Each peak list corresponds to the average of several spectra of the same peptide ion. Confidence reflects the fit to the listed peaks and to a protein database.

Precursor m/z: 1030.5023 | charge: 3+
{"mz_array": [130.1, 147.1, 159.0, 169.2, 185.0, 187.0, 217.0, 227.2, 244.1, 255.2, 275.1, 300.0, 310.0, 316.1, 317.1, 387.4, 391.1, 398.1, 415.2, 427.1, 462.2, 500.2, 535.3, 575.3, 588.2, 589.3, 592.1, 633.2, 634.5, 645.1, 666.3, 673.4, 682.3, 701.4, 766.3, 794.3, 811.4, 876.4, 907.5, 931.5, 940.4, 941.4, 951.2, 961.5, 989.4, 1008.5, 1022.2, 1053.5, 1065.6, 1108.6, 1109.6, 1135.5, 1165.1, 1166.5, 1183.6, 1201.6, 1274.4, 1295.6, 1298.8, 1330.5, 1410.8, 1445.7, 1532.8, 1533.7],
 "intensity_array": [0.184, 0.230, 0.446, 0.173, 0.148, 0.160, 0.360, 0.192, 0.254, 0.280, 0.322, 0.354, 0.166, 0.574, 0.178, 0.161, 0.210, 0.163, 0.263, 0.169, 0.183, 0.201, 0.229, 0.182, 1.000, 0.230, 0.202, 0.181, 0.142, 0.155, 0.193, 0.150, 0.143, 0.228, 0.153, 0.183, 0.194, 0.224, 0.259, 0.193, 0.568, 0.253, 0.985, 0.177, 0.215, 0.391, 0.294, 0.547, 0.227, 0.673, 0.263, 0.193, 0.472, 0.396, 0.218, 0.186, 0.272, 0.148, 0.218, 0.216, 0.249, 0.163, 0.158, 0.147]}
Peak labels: 147.1 = y1, 159.0 = Imm-W, 275.1 = y3, 300.0 = b2, 415.2 = b3, 535.3 = y15+++, 588.2 = y6, 589.3 = y6 iso1, 701.4 = y7 or y13++, 931.5 = y9, 951.2 = y18++, 961.5 = b8, 1008.5 = y19++, 1108.6 = y21++, 1135.5 = b20-H2O++, 1165.1 = y22++, 1166.5 = y11-NH3, 1183.6 = y11, 1274.4 = y24++, 1330.5 = y12, 1532.8 = y14, 1533.7 = y14 iso1
Ranking: {"WLDQFALSLDPVTAMAFHDETLPSEGAK": "near certain"}
Explained intensity: 45%; Cleavages seen: 16 of 27

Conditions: The sample analysed here came from Zea mays. Peptide fragmentation: HCD. The fragment scans are low resolution (about ±0.5 m/z).